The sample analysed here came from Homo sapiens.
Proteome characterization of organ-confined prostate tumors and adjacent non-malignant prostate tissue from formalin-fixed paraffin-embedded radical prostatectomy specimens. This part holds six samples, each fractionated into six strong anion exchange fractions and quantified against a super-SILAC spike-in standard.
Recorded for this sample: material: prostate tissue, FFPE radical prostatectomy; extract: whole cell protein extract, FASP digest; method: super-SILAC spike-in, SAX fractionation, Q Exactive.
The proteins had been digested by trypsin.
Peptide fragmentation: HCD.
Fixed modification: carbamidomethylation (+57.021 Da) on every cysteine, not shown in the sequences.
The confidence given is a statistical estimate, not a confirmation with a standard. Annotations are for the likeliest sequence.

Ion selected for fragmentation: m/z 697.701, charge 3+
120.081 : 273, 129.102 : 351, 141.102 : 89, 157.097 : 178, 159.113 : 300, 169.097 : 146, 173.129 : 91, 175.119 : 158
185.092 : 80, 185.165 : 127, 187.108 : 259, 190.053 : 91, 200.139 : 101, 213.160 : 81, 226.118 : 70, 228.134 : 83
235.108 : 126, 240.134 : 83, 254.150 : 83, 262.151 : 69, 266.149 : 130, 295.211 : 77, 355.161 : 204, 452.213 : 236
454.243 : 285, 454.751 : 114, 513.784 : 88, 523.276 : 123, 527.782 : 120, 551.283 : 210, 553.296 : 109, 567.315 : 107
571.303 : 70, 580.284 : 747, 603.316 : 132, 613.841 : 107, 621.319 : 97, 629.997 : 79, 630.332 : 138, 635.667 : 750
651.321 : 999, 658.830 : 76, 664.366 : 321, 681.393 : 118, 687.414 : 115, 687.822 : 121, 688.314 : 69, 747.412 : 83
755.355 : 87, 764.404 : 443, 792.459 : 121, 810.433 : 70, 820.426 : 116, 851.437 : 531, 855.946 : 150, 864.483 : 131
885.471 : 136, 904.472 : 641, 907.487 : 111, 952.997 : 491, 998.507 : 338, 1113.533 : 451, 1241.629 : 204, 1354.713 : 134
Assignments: y_1 (175.119) | y_2 (262.151) | y_5 (580.284) | y_6 (651.321) | y_7 (764.404) | y_8 (851.437) | y_9 (998.507) | y_10 (1113.533) | y_11 (1241.629) | y_11(2+) (621.319) | y_12 (1354.713) | y_15(2+) (820.426) | y_16(2+) (855.946) | y_17(2+) (904.472) | y_17(3+) (603.316) | y_18(2+) (952.997) | y_18(3+) (635.667) | b_2 (187.108) | b_2-H2O (169.097) | b_3-H2O (266.149) | b_15-H2O(2+) (747.412) | a_2 (159.113) | int(SP-CO) (157.097) | int(SP) (185.092) | int(VL-CO) (185.165) | int(VL) (213.160) | int(FS) (235.108) | int(PAA) (240.134) | int(PAAD) (355.161) | int(PPAAD) (452.213) | int(PPAADV) (551.283) | int(PAADVL) (567.315) | Imm-F (120.081)
ID: VSPPAADVLKDFSLAGNFSR (99%)
Modified residues: none
Chemical formula: C94H147N25O29
Explained intensity: 71%
Bonds covered: 14 of 19
Protein match: Transforming acidic coiled-coil-containing protein 2 (TACC2, O95359)
Species: Homo sapiens
Order taken from the database: V1-S2, A6-V8, G16-F18